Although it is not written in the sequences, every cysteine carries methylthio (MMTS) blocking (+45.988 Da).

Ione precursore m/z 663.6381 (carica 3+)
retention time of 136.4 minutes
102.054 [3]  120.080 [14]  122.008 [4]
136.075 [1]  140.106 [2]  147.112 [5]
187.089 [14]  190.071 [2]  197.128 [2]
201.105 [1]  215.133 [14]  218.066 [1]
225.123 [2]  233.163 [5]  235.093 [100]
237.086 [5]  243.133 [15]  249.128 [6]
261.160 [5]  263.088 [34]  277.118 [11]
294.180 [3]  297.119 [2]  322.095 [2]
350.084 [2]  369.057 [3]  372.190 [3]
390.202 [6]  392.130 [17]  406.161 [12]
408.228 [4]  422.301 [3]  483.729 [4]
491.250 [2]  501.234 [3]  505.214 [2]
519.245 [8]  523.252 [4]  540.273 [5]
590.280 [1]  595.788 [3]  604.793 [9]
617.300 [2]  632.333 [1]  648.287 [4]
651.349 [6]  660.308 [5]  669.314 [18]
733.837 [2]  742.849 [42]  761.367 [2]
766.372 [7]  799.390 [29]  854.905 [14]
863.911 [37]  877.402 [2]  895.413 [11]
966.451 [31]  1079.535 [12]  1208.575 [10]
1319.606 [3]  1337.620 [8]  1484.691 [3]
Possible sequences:
- CLELFEEIAEDKDNFK: 0.99
Molecular formula: C87H133N19O30S2 | Precursor mass error: +0.9 ppm | Share of listed intensity explained: 87% | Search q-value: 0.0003 | Protein's organism: Heligmosomoides polygyrus | Measured neutral mass: 1987.892 Da | Residues the ladder does not order: C1-L2
Annotation: immonium E = 102.054 | immonium F = 120.080 | a1 = 122.008 | y1 = 147.112 | internal LE-H2O = 225.123 | internal LF-CO = 233.163 | a2 = 235.093 | internal LE = 243.133 | internal LF = 261.160 | b2 = 263.088 | internal FE = 277.118 | y2 = 294.180 | internal ELF-H2O = 372.190 | internal ELF = 390.202 | b3 = 392.130 | internal FEE = 406.161 | y3 = 408.228 | y8++ = 483.729 | b4 = 505.214 | internal ELFE = 519.245 | y4 = 523.252 | y9++ = 540.273 | y10-H2O++ = 595.788 | y10++ = 604.793 | y5 = 651.349 | y11-H2O++ = 660.308 | y11++ = 669.314 | b12++ = 733.837 | y12++ = 742.849 | y6 = 766.372 | y13++ = 799.390 | y14-H2O++ = 854.905 | y14++ = 863.911 | y7-H2O = 877.402 | y7 = 895.413 | y8 = 966.451 | y9 = 1079.535 | y10 = 1208.575 | y11-H2O = 1319.606 | y11 = 1337.620 | y12 = 1484.691

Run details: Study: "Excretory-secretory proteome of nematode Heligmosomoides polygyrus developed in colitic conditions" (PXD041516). The sample material stems from Heligmosomoides polygyrus bakeri. The peptides result from digestion with trypsin. MS/MS acquired on LTQ Orbitrap Elite.